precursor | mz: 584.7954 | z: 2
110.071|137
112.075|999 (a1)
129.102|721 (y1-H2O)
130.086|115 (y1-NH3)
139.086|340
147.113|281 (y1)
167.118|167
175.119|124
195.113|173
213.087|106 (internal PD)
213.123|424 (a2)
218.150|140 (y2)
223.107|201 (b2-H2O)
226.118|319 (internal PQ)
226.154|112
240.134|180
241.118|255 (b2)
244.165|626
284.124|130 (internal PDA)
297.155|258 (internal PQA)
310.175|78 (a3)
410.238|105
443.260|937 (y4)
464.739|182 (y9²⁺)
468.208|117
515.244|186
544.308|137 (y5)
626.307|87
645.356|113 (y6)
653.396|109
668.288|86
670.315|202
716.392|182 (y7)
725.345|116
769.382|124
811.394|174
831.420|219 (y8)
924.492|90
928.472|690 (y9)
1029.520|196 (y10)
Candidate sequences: {"[Acetyl]-PTPDATTPQAK": "high, 99%"}
Mods: acetylation on the N-terminus; Chemical formula: C50H81N13O19; Calculated monoisotopic mass: 1167.5772 Da; Mass error: -0.8 ppm; From protein: Tyrosine 3-monooxygenase (TH, P07101); Location: 2-12; Taxon: Homo sapiens

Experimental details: The origin of the sample is Homo sapiens. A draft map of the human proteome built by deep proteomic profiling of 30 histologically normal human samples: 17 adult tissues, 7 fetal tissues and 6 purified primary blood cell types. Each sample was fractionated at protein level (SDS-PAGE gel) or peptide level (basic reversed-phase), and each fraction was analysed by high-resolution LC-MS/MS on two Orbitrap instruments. The sample: clinical group: histologically normal; time: adult; material: adrenal gland; extract: SDS-PAGE gel protein fractionation; method: gel fractionation, LTQ Orbitrap Elite; fraction: 12. The digesting enzyme was trypsin. Dissociation method: HCD.